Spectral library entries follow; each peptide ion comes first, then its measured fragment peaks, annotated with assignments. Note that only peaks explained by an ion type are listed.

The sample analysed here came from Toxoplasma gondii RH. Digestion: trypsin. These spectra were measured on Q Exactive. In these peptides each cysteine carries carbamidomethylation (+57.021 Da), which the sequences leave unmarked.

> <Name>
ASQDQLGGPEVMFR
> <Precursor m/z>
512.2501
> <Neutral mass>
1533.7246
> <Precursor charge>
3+
# Peak m/z|Relative|Ion
120.081|100|Imm-F
127.087|16|internal GP-CO
155.082|15|internal GP
158.093|14|y_1-NH3+
175.119|77|y_1+
199.108|14|internal PE-CO
227.103|26|internal PE
242.150|14|internal QL
244.093|20|internal QD
305.161|12|y_2-NH3+
322.188|16|y_2+
389.699|18|y_6++
402.163|11|b_4+
453.227|38|y_3+
552.298|59|y_4+
663.332|19|y_5-H2O+
681.339|37|y_5+
778.393|24|y_6+
835.418|14|y_7+
892.435|30|y_8+
$$$$
ID confidence: high, 99%